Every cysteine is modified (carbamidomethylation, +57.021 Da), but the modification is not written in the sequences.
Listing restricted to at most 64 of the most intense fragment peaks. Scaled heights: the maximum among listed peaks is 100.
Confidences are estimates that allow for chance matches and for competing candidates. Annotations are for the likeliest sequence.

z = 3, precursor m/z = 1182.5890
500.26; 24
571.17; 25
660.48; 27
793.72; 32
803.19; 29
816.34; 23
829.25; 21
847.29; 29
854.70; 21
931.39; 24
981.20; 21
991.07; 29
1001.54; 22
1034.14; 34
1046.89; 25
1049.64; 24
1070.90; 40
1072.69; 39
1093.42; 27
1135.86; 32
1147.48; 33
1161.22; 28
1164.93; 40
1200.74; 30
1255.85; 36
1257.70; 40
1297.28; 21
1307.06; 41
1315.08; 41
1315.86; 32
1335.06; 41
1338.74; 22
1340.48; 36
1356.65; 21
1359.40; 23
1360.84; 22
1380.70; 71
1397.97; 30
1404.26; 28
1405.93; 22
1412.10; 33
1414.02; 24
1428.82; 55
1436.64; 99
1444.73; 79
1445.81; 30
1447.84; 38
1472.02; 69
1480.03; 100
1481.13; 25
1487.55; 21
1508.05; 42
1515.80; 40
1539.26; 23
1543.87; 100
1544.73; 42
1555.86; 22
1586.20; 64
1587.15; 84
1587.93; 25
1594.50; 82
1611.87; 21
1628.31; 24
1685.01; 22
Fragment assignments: none made
Peptide: none found
Measured neutral mass: 3544.745 Da

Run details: Species sampled: Cutibacterium granulosum DSM 20700. Digestion protease: trypsin. Acquisition details: instrument Orbitrap Fusion Lumos, fragmentation CID. Low-resolution MS/MS; allow 0.5 m/z on fragment masses.